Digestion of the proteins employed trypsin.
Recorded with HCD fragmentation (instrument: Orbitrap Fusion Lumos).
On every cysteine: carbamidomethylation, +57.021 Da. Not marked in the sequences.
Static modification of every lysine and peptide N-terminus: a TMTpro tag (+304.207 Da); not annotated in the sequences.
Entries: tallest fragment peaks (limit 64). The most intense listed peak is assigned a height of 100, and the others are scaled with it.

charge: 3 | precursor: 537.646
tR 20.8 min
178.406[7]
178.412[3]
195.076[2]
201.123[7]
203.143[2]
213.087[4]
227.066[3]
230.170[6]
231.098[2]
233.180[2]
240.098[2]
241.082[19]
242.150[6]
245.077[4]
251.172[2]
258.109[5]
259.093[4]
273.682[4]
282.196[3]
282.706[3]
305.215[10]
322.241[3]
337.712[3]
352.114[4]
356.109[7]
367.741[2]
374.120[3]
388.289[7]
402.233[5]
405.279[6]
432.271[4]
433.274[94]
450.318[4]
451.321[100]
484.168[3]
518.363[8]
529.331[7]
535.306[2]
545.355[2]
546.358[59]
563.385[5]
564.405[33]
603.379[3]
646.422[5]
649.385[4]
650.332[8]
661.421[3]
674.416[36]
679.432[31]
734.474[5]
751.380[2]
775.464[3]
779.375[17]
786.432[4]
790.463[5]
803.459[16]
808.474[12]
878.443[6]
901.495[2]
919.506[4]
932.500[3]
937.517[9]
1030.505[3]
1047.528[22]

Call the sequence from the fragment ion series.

For the precursor at m/z 537.646 in charge state 3+, the neutral mass is 1609.916 Da.

Reading from the C-terminal end, the y series starts at water plus a proton (19.018):
y1 451.321: +432.303 = K(+304.21)
y2 564.405: +113.084 = L/I
y3 679.432: +115.027 = D
y4 808.474: +129.042 = E
y5 937.517: +129.043 = E
MH+ - last y ion: 673.41 = a gap, not read here

Reading the b ions from the N-terminus, with a proton (1.007) as the start:
b1 433.274: +432.267 = Q with the terminal +304.21
b2 546.358: +113.084 = L/I
b3 674.416: +128.058 = Q
b4 803.459: +129.043 = E
b5 932.500: +129.041 = E
b6 1047.528: +115.028 = D
Whole peptide (MH+, less water) minus the last b ion: 545.38 = maybe K(+304.21) + L/I; order not shown

Answer: the peptide is QLQEEDLK, with calculated mass 1609.917 Da. The mass differences alone cannot distinguish L from I.

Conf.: very strong
Matched peaks: 227.066 int(ED-H2O) | 231.098 int(EE-CO) | 240.098 int(QE-H2O) | 241.082 int(EE-H2O) | 242.150 int(LQ) | 245.077 int(ED) | 258.109 int(QE) | 259.093 int(EE) | 282.706 y2^2+ | 305.215 intact tag | 356.109 int(EED-H2O) | 374.120 int(EED) | 405.279 a1 | 433.274 b1 | 451.321 y1 | 518.363 a2 | 529.331 b2-NH3 | 546.358 b2 | 564.405 y2 | 646.422 a3 | 661.421 y3-H2O | 674.416 b3 | 679.432 y3 | 775.464 a4 | 786.432 b4-NH3 | 790.463 y4-H2O | 803.459 b4 | 808.474 y4 | 919.506 y5-H2O | 932.500 b5 | 937.517 y5 | 1030.505 b6-NH3 | 1047.528 b6